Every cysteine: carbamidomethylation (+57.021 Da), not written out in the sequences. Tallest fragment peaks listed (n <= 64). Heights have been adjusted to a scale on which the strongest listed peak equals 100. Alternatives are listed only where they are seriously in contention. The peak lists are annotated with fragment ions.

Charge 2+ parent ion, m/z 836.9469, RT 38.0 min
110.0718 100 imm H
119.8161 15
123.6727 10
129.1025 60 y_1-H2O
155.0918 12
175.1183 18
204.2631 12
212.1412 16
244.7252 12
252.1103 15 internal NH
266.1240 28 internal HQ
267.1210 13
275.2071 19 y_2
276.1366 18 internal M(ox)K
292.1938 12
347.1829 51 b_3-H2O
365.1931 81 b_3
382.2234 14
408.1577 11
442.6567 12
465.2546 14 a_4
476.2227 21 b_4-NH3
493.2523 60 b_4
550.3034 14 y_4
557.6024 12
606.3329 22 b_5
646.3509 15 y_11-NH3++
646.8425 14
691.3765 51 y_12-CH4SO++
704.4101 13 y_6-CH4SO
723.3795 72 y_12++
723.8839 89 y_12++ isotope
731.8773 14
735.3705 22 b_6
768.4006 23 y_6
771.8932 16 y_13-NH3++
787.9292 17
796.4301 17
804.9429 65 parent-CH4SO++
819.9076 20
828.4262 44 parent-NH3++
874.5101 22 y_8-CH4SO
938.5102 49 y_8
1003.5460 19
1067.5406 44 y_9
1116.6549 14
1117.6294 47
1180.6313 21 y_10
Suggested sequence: LNHQLEGLAFQM(ox)KK
Confidence: confident, 99%
Could also be: n/a
Formula: C74H121N21O21S
Error: +1.5 ppm
Intensity explained: 76%
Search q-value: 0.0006
Taxon: Felis catus
Precursor neutral mass: 1671.879 Da
Residues the ladder does not order: L1-N2, G7-L8, A9-F10, Q11-M12

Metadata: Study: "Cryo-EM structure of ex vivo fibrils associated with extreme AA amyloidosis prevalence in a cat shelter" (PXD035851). The sample is from Felis catus. Sample details: strain: domestic short hair; material: kidney; health: AA amyloidosis with renal failure; setting: animal shelter. The digestion used trypsin. Instrument used: Q Exactive. Fragmentation used: HCD.